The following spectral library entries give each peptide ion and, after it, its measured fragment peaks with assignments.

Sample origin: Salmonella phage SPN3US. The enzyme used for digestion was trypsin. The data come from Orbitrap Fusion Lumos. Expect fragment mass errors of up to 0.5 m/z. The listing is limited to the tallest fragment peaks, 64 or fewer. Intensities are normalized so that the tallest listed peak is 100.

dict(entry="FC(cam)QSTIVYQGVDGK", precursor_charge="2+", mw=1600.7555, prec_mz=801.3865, productMz=np.array([165.09, 120.06, 766.34, 298.18, 475.23, 175.17, 308.13, 299.16, 617.22, 615.44, 412.21, 865.37, 599.24, 784.36, 372.21, 411.21, 373.18, 783.42, 470.19, 469.18, 129.18, 319.26, 384.22, 204.25, 388.16, 406.13, 289.19, 262.19, 383.21, 389.12, 259.12, 586.29, 390.10, 391.17, 277.12, 978.45, 413.19, 147.15, 407.16, 400.23, 374.14, 1166.47, 280.13, 616.25, 244.18, 291.12, 603.29, 468.22, 345.20, 436.21, 485.32, 457.21, 340.14, 737.38, 1079.53, 300.20, 272.21, 263.16, 399.23, 130.21, 341.12, 241.15, 792.56, 101.06]), I=np.array([100, 97, 90, 85, 76, 73, 72, 69, 65, 62, 61, 56, 52, 51, 48, 48, 46, 46, 45, 45, 40, 40, 39, 38, 37, 37, 37, 35, 34, 34, 34, 34, 32, 32, 31, 30, 30, 30, 29, 29, 28, 27, 27, 26, 25, 24, 23, 23, 23, 23, 23, 23, 23, 22, 22, 21, 20, 20, 20, 20, 20, 20, 19, 19]), annotation=["", "", "y7", "", "y5", "", "b2", "", "", "", "", "y8", "", "", "", "", "", "", "", "", "y1-18", "y3", "", "y2", "", "", "", "", "", "", "", "", "", "", "", "y9", "", "y1", "", "y4-18", "", "y11 or b10-18", "a2", "", "", "", "y6", "", "", "b3", "", "y5-18", "", "b6", "y10", "", "", "", "", "", "", "", "precursor-18^2+", ""])
Chance of being right: 99%

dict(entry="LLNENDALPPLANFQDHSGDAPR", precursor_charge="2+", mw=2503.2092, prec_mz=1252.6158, productMz=np.array([811.89, 343.20, 739.30, 811.27, 753.31, 740.31, 1622.56, 640.25, 244.09, 527.20, 736.24, 770.32, 657.18, 623.23, 473.12, 341.14, 272.13, 763.08, 301.12, 612.32, 725.24, 544.18, 526.18, 883.34, 515.24, 1621.57, 754.32, 510.20, 602.32, 595.25, 199.25, 414.12, 344.18, 358.10, 175.22, 708.24, 227.15, 639.23, 803.36, 1280.40, 658.16, 493.21, 456.23, 884.29, 482.14, 802.65, 641.24, 357.12, 838.44, 1244.46, 771.28, 379.28, 854.25, 699.39, 412.13, 622.21, 1279.36, 228.10, 470.24, 849.37, 413.14, 498.22, 665.25, 624.26]), I=np.array([100, 79, 66, 32, 29, 28, 28, 24, 22, 21, 21, 20, 19, 19, 18, 17, 17, 16, 15, 15, 14, 14, 14, 14, 14, 13, 13, 13, 12, 12, 12, 12, 12, 12, 11, 11, 11, 11, 10, 10, 10, 10, 10, 10, 10, 10, 10, 9, 9, 9, 9, 9, 9, 9, 8, 8, 8, 8, 8, 8, 8, 8, 8, 8]), annotation=["", "y3", "y7", "y15^2+", "b7-17", "y7 isotope", "", "", "", "", "", "b7", "", "", "", "b3", "y2", "y14^2+", "", "", "", "", "", "b8", "y5", "", "b7-17 isotope", "", "y6", "", "a2", "", "", "", "y1", "", "b2", "", "", "", "", "", "", "b8 isotope", "", "", "", "", "", "", "b7 isotope", "", "y8", "b6", "", "y11^2+", "", "", "b4", "", "", "y5-17", "", ""])
Chance of being right: 99%

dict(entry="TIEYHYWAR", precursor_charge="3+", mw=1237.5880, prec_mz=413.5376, productMz=np.array([187.15, 595.21, 110.09, 366.79, 432.20, 175.13, 732.23, 136.10, 301.11, 503.86, 265.10, 197.20, 448.24, 215.13, 273.14, 596.21, 247.05, 169.15, 243.06, 246.17, 430.20, 211.16, 143.19, 185.15, 129.21, 142.11, 199.13, 101.09, 183.12, 171.12, 120.17, 385.19, 404.71, 229.09, 895.40, 561.18, 284.11, 384.13, 188.20, 130.13, 514.25, 201.12, 349.48, 147.08, 350.18, 272.13, 213.20, 267.10, 395.13, 158.08, 627.33, 300.10, 733.23, 396.14, 285.18, 239.08, 433.22, 157.08, 322.12, 698.39, 225.18, 368.16, 221.18, 257.13]), I=np.array([100, 76, 59, 56, 37, 27, 26, 23, 18, 17, 16, 16, 16, 15, 15, 14, 13, 12, 12, 12, 12, 11, 11, 10, 10, 9, 9, 9, 9, 8, 8, 8, 8, 8, 8, 8, 8, 7, 7, 7, 7, 7, 7, 6, 6, 6, 6, 6, 6, 6, 6, 5, 5, 5, 5, 5, 5, 5, 5, 5, 5, 4, 4, 4]), annotation=["a2", "y4", "H immonium", "y5^2+", "y3", "y1", "y5", "Y immonium", "", "y7-18^2+", "", "b2-18", "y6^2+", "b2", "", "y4 isotope", "", "", "", "y2", "", "", "", "", "", "", "", "", "", "", "", "", "", "y2-17", "y6", "", "", "", "", "", "", "", "", "", "", "", "", "", "b6-18^2+", "y1-17", "", "", "y5 isotope", "", "", "", "y3 isotope", "y1-18", "", "", "", "", "", ""])
Chance of being right: 99%

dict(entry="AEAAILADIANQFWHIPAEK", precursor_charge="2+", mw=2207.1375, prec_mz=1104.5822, productMz=np.array([444.20, 343.10, 272.04, 456.16, 201.05, 445.24, 411.20, 298.16, 300.11, 428.23, 385.16, 324.17, 315.19, 344.13, 313.11, 211.24, 185.14, 256.18, 897.39, 327.25, 276.17, 1083.46, 569.25, 227.23, 1084.43, 1197.50, 557.23, 538.20, 413.25, 183.16, 258.12, 414.17, 273.09, 694.32, 314.17, 331.03, 289.16, 527.17, 552.38, 369.19, 367.22, 457.32, 120.13, 423.29, 898.31, 524.25, 299.14, 340.20, 129.16, 437.17, 713.27, 342.23, 461.18, 175.12, 640.38, 1095.95, 599.37, 169.13, 357.15, 571.21, 147.02, 880.38, 412.26, 409.21]), I=np.array([100, 66, 56, 44, 30, 29, 23, 23, 21, 21, 20, 19, 19, 17, 16, 16, 16, 16, 14, 14, 13, 13, 13, 13, 13, 13, 12, 12, 11, 11, 11, 11, 11, 11, 11, 11, 11, 11, 11, 10, 10, 10, 10, 10, 10, 10, 10, 10, 10, 9, 9, 9, 9, 9, 9, 9, 9, 9, 9, 9, 9, 9, 9, 8]), annotation=["y4", "b4", "b3", "b5", "b2", "y4 isotope", "", "", "", "a5", "", "", "a4", "", "", "", "", "", "", "", "y2", "", "b6", "", "", "", "y5", "", "", "", "y2-18", "", "", "y6", "", "", "", "", "", "", "", "b5 isotope", "F immonium", "", "", "", "", "", "", "", "", "", "", "", "b7", "", "", "", "", "", "y1", "y7", "", ""])
Chance of being right: 99%